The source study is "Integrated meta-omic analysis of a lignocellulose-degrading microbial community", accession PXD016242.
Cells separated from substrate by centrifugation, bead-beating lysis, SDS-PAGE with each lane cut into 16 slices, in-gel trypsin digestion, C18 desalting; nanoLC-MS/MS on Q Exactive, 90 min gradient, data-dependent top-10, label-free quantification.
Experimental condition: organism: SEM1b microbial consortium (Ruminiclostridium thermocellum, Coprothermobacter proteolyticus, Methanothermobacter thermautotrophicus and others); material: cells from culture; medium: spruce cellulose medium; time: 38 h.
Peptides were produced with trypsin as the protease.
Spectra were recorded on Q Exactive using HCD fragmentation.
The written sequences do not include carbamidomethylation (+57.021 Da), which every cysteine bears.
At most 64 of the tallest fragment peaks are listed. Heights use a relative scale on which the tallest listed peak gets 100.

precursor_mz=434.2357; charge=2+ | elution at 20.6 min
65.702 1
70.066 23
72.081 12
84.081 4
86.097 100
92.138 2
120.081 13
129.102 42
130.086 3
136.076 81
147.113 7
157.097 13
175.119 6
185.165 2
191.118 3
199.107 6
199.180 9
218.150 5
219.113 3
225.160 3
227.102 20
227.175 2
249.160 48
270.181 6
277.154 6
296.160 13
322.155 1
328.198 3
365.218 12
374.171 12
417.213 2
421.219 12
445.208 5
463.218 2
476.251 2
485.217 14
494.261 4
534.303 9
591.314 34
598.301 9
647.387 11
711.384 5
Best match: LYPEFAK (98%)
Molecular formula: C43H62N8O11; Calculated monoisotopic mass: 866.4538 Da; Precursor mass error: +3.5 ppm; Explained intensity: 78%; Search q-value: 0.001; Source protein: Rubrerythrin (Cthe_0860, A3DDR5); Location: 107-113; Organism: Acetivibrio thermocellus; Observed mass: 866.457 Da; Order taken from the database: L1-Y2
Ion assignments:
mz,ion
70.066,immonium P
84.081,immonium K-NH3
86.097,immonium L/I
120.081,immonium F
129.102,y1-H2O
130.086,y1-NH3
136.076,immonium Y
147.113,y1
191.118,int FA-CO
199.107,int PE-CO
218.150,y2
219.113,int FA
227.102,int PE
249.160,a2
277.154,b2
296.160,y5^2+
365.218,y3
374.171,int PEF
445.208,int PEFA
476.251,y4-H2O
494.261,y4
591.314,y5